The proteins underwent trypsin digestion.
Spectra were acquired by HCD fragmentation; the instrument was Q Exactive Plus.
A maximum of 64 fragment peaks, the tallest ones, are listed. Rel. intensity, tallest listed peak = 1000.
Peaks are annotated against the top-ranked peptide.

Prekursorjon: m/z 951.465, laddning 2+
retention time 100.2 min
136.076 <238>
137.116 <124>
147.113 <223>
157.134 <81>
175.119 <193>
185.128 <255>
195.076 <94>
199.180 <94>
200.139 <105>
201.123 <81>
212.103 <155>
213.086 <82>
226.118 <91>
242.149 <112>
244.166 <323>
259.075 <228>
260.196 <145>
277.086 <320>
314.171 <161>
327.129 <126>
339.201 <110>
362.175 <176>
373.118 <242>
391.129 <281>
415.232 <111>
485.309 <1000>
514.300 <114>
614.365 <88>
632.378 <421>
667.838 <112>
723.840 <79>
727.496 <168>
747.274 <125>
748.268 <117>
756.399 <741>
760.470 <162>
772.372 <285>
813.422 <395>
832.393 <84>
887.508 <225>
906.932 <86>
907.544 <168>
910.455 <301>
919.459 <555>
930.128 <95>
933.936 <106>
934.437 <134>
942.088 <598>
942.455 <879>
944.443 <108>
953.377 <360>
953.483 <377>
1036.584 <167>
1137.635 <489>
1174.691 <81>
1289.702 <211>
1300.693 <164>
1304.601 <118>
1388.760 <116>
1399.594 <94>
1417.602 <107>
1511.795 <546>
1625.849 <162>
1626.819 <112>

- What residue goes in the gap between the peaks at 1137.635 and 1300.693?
  The gap is 163.058, which matches tyrosine (Y), residue mass 163.063.

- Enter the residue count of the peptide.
  15 residues in total.

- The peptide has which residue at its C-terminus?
  Lysine (K).

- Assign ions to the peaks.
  {"147.113": "y1", "260.196": "y2", "485.309": "y4", "632.378": "y5", "760.470": "y6", "907.544": "y7", "1036.584": "y8", "1137.635": "y9", "1300.693": "y10", "1511.795": "y12", "756.399": "y12++", "1625.849": "y13", "813.422": "y13++", "277.086": "b2", "391.129": "b3", "1417.602": "b11", "213.086": "b2-CH4SO", "259.075": "b2-H2O", "327.129": "b3-CH4SO", "373.118": "b3-H2O", "747.274": "b6-H2O", "748.268": "b6-NH3", "1399.594": "b11-H2O", "919.459": "p-CH4SO++", "942.455": "p-H2O++", "212.103": "int. NP", "226.118": "int. PQ", "242.149": "int. QI", "339.201": "int. PQI", "136.076": "immonium Y"}

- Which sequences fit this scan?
  - EM(ox)NPNYTEFKFPQIK (prob. 99%)

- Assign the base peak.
  Peak at m/z 485.309, assigned y4: the last 4 residues (PQIK), charge 1+.